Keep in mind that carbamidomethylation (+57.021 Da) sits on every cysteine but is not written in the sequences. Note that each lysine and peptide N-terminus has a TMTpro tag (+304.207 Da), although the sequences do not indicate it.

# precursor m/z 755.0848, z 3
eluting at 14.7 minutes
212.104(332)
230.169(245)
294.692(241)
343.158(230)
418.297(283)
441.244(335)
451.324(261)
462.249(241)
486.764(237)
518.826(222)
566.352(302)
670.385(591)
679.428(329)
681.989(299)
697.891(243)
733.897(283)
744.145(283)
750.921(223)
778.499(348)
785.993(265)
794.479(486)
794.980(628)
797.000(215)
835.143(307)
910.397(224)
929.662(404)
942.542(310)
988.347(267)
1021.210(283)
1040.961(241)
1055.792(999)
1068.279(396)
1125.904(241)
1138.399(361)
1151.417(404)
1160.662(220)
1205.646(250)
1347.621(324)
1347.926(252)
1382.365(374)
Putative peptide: AFFPNM[Oxidation]VNMIVLDK (0.55); else AFFPNMVNM[Oxidation]IVLDK (0.30)
Same sequence; the site is what is uncertain.
Protein: Protein-arginine deiminase type-2 (PADI2, Q9Y2J8)
Protein positions: 583-596
Species: Homo sapiens
Measured neutral mass: 2262.233 Da
Annotation for the leading candidate:
mz,ion
451.32,y1 +K
566.35,y2 +D
679.43,y3 +L
778.50,y4 +V
670.39,b3 +AFF

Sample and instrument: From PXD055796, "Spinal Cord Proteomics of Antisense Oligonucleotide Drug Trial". Sample species: Homo sapiens. Conditions of this sample: run type: fraction series; material: spinal cord tissue; extract: high-pH reversed-phase peptide fraction; fraction: 49. Digestion was done with trypsin. The fragmentation method was HCD, and the measurements were made on Orbitrap Astral.